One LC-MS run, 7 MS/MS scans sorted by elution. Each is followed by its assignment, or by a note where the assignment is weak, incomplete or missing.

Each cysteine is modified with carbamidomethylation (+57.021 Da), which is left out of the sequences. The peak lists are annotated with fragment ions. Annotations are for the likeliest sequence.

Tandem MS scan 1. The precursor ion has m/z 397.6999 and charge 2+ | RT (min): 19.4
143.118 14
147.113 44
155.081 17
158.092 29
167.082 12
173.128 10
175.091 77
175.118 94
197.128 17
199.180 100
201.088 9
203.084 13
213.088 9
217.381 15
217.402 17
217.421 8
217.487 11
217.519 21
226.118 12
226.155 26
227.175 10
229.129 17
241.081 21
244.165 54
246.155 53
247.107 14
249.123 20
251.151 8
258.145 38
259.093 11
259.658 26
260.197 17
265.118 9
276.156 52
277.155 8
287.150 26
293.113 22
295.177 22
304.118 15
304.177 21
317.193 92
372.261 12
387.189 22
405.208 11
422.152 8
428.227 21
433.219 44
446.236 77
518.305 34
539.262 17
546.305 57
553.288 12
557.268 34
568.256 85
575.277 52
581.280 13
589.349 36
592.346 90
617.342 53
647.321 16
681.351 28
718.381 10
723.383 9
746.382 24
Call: no peptide assigned

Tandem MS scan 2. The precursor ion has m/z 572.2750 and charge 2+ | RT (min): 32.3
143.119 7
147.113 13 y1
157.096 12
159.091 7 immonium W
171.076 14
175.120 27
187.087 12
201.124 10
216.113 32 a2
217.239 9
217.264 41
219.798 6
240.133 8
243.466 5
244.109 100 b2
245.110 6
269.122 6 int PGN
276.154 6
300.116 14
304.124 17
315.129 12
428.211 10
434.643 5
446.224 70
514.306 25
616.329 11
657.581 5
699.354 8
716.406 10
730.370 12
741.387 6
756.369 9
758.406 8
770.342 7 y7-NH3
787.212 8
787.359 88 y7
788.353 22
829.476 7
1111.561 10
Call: GWIPGNEENK 0.50

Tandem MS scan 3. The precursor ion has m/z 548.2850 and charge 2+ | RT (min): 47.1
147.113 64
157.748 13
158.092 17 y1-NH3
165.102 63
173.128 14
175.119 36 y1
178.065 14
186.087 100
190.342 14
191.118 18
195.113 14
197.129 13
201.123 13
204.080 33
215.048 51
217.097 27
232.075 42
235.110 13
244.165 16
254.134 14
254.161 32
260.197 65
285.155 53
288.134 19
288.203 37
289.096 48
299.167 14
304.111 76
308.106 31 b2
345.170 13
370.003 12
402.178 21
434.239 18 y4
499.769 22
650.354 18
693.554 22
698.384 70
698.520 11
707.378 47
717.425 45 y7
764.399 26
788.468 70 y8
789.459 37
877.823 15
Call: FCAGILSTAR 0.80

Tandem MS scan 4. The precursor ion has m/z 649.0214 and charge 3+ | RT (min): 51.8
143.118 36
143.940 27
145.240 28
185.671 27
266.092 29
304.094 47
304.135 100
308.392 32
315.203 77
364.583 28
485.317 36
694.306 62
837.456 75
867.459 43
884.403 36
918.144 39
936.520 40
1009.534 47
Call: unidentified

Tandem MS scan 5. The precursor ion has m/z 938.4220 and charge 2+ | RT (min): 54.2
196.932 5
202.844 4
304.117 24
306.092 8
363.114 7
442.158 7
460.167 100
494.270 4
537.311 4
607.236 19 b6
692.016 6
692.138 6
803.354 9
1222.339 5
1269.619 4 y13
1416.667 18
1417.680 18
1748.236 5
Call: M(ox)AGTETGDAAGTEAPQPQK 0.45

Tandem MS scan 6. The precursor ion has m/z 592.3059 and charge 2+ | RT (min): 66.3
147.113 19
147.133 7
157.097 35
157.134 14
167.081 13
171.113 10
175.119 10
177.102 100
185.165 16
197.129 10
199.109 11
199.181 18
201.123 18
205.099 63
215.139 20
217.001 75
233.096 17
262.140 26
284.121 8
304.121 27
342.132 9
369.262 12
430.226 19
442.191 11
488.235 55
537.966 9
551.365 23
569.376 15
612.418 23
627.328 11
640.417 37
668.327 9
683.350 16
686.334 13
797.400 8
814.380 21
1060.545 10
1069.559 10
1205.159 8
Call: no reliable match

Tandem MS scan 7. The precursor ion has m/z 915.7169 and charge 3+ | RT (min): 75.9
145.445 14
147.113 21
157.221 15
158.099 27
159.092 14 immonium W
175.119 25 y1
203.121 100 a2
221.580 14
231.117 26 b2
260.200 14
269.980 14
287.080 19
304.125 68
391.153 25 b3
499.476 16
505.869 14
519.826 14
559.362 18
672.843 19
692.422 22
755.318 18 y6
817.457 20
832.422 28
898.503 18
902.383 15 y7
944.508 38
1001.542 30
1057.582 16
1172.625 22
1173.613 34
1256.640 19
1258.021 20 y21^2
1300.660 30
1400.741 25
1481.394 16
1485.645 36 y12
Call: MVCGSAWSEDHPVCNLFTCGFDR 0.90
Calculated mass: 2744.1240 Da

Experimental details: The biological source of the sample is Bos taurus. Sample details: material: anterior pituitary; time: 21 weeks of age. The proteins were cleaved with trypsin. These are HCD spectra acquired on Q Exactive HF.